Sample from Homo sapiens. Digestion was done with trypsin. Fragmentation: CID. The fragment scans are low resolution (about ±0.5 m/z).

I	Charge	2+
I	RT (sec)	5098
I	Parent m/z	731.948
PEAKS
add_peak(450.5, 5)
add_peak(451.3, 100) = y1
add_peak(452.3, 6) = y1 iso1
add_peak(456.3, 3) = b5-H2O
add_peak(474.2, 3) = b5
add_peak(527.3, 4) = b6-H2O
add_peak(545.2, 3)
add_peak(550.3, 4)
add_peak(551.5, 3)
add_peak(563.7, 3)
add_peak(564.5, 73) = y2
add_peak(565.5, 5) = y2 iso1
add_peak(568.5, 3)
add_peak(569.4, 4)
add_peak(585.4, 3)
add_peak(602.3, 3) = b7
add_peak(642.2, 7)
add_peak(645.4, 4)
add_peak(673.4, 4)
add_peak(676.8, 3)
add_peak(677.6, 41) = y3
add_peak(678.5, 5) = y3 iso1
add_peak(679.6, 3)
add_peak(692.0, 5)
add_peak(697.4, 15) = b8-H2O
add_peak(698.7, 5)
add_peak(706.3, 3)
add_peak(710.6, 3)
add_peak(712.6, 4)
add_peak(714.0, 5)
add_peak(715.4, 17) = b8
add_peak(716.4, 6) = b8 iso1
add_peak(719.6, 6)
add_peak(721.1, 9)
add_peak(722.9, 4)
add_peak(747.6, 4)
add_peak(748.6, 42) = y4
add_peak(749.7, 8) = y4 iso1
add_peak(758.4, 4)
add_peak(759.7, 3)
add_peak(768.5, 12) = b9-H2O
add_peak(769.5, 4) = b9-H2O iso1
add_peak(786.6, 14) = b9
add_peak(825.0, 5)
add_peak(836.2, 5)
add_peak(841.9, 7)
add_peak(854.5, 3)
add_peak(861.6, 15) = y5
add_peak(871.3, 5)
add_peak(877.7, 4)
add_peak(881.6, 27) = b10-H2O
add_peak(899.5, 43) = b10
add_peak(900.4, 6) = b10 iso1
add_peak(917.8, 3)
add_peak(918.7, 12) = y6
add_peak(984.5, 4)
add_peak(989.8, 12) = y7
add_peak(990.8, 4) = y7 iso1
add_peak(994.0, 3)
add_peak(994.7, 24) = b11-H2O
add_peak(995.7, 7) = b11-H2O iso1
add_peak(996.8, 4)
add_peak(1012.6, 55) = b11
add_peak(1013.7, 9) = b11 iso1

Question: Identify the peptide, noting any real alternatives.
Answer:
1. GTDTVAGLALIK(+304.21): 0.99